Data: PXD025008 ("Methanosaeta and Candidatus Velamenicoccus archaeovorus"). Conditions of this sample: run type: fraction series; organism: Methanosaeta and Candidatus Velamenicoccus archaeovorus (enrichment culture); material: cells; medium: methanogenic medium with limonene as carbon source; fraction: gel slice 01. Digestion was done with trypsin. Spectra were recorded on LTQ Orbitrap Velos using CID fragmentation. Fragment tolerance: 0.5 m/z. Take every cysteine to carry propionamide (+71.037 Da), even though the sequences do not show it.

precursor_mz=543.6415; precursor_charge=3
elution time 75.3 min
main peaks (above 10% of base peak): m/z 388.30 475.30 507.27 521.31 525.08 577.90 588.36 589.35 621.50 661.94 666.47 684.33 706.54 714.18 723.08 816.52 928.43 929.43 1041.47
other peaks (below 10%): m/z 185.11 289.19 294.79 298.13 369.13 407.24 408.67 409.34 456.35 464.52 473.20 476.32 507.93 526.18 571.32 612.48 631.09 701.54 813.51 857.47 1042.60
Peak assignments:
ion	m/z
y14^2	723.08
y6	588.36
y5	475.30
b9	928.43
b10^2	521.31
b14^2	706.54
b10	1041.47
b11^2	577.90
y13^2 or b7-H2O	666.47
y4	388.30
b12^2	621.50
y6+i	589.35
b13-H2O^2	661.94
y8	816.52
b9+i	929.43
y14-H2O^2	714.18
b7	684.33
b8	813.51
y5+i	476.32
b4	369.13
y3	289.19
y12^2	631.09
y7	701.54
y9^2	473.20
b3	298.13
b8^2	407.24
b2	185.11
b10+i	1042.60
b6	571.32
y8^2	408.67
y6^2	294.79
b12-H2O^2	612.48
b5	456.35
Leading candidate: ALLASDIEDILSVAAK [0.99]
Modified residues: none
Elemental formula: C72H125N17O25
Theoretical neutral mass: 1627.9033 Da
Precursor mass error: -0.4 ppm
Intensity explained: 90%
Cleavages seen: 13 of 15
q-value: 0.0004
Measured neutral mass: 1627.903 Da
Order taken from the database: A1-L2, A15-K16